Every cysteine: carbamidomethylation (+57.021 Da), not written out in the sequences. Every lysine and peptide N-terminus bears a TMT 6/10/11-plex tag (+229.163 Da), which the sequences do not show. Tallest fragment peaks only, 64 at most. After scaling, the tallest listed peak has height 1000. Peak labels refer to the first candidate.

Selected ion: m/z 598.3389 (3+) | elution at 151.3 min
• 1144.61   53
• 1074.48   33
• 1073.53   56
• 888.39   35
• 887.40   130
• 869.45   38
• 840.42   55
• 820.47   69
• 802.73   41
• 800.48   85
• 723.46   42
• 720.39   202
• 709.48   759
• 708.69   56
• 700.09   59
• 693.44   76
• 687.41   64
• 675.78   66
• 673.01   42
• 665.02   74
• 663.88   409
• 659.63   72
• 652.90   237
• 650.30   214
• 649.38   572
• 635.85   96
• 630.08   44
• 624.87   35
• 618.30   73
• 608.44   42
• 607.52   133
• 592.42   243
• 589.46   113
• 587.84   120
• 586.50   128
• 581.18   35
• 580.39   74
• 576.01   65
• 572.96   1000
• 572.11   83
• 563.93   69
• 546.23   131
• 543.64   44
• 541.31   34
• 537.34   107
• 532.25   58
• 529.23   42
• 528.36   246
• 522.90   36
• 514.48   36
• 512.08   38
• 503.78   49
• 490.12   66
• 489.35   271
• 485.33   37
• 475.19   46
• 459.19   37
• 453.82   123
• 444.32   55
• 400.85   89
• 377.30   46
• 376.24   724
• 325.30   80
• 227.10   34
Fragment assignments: y(1) +K 376.24, y(2) +L 489.35, y(3) +C 649.38, y(3)(2+) 325.30, y(4) +A 720.39, y(5)(2+) +W 453.82, y(8)(2+) +ALS 589.46, b(5) 687.41, b(6) +L 800.48, b(6)(2+) 400.85, b(7) +S 887.40, b(7)(2+) 444.32, b(8) +W 1073.53, b(8)(2+) 537.34, b(9) +A 1144.61, b(9)(2+) 572.96, b(10)(2+) +C 652.90, b(11)(2+) +L 709.48, b(7)-18 869.45, b(8)-18(2+) 528.36, prec-18(3+) 592.42, y(1)+i 377.30, y(3)+i 650.30, b(7)+i 888.39, b(8)+i 1074.48
Possible sequences:
1) EGLSALSWACLK (high, 99%)
Modified residues: only the fixed ones
Molecular formula: C75[13C]8H135N17[15N]2O22S
Monoisotopic mass: 1791.9959 Da
Cleavages seen: 8 of 11
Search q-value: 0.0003
Protein match: Protein TANC1 (TANC1, Q9C0D5)
Residues: 1177-1188
Protein's organism: Homo sapiens
Neutral mass: 1791.995 Da
Order not shown by the fragments: E1-S4

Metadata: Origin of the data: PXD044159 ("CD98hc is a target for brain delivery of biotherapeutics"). The sample was sourced from Homo sapiens. The study engineers an Fc-based transport vehicle binding CD98hc (SLC3A2) to carry antibodies across the blood-brain barrier, and characterises its kinetics and biodistribution in knock-in mice and cynomolgus monkeys. These runs are TMT-multiplexed proteomics of isolated brain vessels (capillaries), likely used to profile membrane transporter targets such as CD98hc at the blood-brain barrier. The runs are two TMT sets, each split into 8 high-pH fractions. Proteolysis: trypsin. Fragment spectra were generated by CID and measured on Orbitrap Fusion. Fragment m/z values are accurate only to about 0.5.